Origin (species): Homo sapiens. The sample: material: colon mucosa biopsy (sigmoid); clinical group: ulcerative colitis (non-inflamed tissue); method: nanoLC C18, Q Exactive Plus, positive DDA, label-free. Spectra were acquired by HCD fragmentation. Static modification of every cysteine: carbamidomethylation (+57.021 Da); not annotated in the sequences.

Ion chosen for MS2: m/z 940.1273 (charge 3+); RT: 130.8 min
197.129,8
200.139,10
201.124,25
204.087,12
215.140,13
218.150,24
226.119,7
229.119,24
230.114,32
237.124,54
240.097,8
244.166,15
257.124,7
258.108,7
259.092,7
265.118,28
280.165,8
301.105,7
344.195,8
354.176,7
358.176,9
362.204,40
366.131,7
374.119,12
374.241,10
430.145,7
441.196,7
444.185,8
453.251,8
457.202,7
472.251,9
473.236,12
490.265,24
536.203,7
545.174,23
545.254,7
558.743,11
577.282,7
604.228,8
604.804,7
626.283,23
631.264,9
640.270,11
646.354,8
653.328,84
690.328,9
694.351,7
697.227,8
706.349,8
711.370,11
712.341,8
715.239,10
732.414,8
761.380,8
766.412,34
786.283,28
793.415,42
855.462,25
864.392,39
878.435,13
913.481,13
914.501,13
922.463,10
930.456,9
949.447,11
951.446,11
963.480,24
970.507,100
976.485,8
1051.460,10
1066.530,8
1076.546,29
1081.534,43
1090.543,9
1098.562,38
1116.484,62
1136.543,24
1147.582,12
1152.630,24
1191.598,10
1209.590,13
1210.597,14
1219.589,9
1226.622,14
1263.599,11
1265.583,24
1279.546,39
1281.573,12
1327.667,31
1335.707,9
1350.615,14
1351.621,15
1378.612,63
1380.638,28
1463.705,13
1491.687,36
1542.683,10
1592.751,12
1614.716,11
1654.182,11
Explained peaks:
mz,ion
218.15,y2 +AK
362.20,y4 +GS
490.27,y5 +Q
653.33,y6 +Y
766.41,y7 +I
913.48,y8 +F
970.51,y9 +G
1098.56,y10 +Q
1226.62,y11 +Q
1327.67,y12 +T
229.12,b2 +LD
1116.48,b9
558.74,b9++
1279.55,b10 +Y
1378.61,b11 +V
1592.75,b13 +LT
200.14,y2-H2O
344.20,y4-H2O
472.25,y5-H2O
473.24,y5-NH3
237.12,y5-NH3++
1081.53,y10-NH3
1209.59,y11-NH3
604.80,y11-H2O++
201.12,a2
1350.62,a11
197.13,int LT-H2O
215.14,int LT
230.11,int TQ
240.10,int QE-H2O
257.12,int QQ
258.11,int QE
259.09,int EE
358.18,int TQQ
1210.60,y11-NH3 isotope
1351.62,a11 isotope
Possible peptides:
1. LDSEEERQEYVLTQQGFIYQGSAK 99%
Modified residues: none | Elemental formula: C123H188N32O44 | Monoisotopic mass: 2817.3457 Da | Precursor error: +5.1 ppm | Intensity explained: 52% | Protein match: Protein-glutamine gamma-glutamyltransferase 2 (TGM2, P21980)